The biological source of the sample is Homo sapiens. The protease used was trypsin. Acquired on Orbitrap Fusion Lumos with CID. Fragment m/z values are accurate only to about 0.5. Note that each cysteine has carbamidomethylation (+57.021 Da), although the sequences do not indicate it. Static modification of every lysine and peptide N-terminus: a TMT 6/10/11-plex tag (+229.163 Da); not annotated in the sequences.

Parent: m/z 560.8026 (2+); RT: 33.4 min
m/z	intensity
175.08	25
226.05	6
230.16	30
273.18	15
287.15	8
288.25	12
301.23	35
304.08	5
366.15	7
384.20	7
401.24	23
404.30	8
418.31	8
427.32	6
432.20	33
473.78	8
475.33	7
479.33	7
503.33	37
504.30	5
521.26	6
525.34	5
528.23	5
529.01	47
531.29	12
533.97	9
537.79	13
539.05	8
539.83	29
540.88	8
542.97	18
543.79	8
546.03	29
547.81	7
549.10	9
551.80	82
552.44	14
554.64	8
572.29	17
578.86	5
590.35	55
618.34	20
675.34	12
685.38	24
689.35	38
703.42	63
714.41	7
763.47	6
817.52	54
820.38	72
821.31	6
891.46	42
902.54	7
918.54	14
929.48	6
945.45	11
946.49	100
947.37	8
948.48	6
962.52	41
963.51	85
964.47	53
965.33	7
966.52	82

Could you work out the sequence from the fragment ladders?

The neutral mass is 1119.591 Da for the 2+ precursor at m/z 560.8026.

y ladder, read from the C-terminal end, beginning with water plus a proton (19.018):
y1 175.08: +156.06 = R
y2 304.08: +129.00 = E
y3 418.31: +114.23 = N
y4 531.29: +112.98 = L/I
y5 618.34: +87.05 = S
y6 689.35: +71.01 = A
y7 820.38: +131.03 = M
Going from the last y ion to the whole peptide (MH+): 300.22 = A with the terminal +229.16

b series, read from the N-terminus, beginning at a proton (1.007):
b1 301.23: +300.22 = A with the terminal +229.16
b2 432.20: +130.97 = M
b3 503.33: +71.13 = A
b4 590.35: +87.02 = S
b5 703.42: +113.07 = L/I
b6 817.52: +114.10 = N
b7 946.49: +128.97 = E
End of the b ladder to MH+ - H2O: 156.10 = R

We match the spectrum to AMASINER, calculated mass 1119.591 Da. The masses do not tell L from I, so that choice is not read from the ladders.

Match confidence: secure
Peak labels: 175.08 -> y1 | 273.18 -> a1 | 287.15 -> y2-NH3 | 301.23 -> b1 | 304.08 -> y2 | 401.24 -> y3-NH3 | 404.30 -> a2 | 418.31 -> y3 | 432.20 -> b2 | 475.33 -> a3 | 503.33 -> b3 | 504.30 -> b3 iso1 | 531.29 -> y4 | 551.80 -> precursor-H2O++ | 572.29 -> b4-H2O | 590.35 -> b4 | 618.34 -> y5 | 685.38 -> b5-H2O | 689.35 -> y6 | 703.42 -> b5 | 817.52 -> b6 | 820.38 -> y7 | 821.31 -> y7 iso1 | 918.54 -> a7 | 929.48 -> b7-NH3 | 946.49 -> b7 | 947.37 -> b7 iso1